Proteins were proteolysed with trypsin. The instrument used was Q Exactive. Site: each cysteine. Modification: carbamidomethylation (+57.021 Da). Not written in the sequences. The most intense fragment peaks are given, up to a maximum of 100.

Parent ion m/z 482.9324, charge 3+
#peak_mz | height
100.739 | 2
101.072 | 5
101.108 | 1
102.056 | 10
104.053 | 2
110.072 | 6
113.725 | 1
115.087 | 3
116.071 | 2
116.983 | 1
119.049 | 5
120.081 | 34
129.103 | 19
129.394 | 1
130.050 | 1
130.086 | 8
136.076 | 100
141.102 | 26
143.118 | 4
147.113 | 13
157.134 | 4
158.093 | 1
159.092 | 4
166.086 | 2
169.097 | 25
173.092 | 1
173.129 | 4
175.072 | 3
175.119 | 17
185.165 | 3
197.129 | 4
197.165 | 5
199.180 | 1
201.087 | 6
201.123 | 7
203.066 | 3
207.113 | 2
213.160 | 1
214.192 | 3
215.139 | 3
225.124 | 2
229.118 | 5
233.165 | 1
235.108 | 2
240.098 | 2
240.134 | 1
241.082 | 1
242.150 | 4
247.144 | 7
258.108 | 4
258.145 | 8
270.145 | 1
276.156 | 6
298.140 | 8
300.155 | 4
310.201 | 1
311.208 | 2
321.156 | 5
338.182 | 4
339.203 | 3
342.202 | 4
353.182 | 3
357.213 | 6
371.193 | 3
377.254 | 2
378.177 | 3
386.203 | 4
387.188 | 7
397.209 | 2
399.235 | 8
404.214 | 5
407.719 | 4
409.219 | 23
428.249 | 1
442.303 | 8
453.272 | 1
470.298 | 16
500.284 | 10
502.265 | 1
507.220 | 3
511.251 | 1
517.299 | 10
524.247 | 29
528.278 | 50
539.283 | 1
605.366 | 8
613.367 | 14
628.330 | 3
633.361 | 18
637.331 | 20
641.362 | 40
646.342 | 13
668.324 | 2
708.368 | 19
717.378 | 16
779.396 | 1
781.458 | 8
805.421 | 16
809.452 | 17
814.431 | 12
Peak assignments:
y1 +K: 147.113
y2 +E: 276.156
y3 +Q: 404.214
y4 +L: 517.299
y5 +E: 646.342
y6 +A: 717.378
y7 +P: 814.431
y7++: 407.719
b3 +KLD: 357.213
b4 +L: 470.298
b5 +Y: 633.361
y1-H2O: 129.103
y1-NH3: 130.086
y2-H2O: 258.145
y3-H2O: 386.203
y3-NH3: 387.188
y5-H2O: 628.330
b3-H2O: 339.203
b4-NH3: 453.272
a1: 101.108
a2: 214.192
a4: 442.303
a5: 605.366
int(PAE): 298.140
int(LDL): 342.202
int(ELQ-H2O): 353.182
int(ELQ): 371.193
int(PAELQ): 539.283
int(PAELQE): 668.324
Q immonium: 101.072
E immonium: 102.056
Y immonium: 136.076
Candidate peptides: {"KLDLYPAELQEK": "secure"}
Elemental formula: C66H107N15O21
Mass error: -0.8 ppm
Explained intensity: 40%
Bonds covered: 9 of 11
Neutral mass: 1445.775 Da
Residues whose order the peaks leave open: K1-D3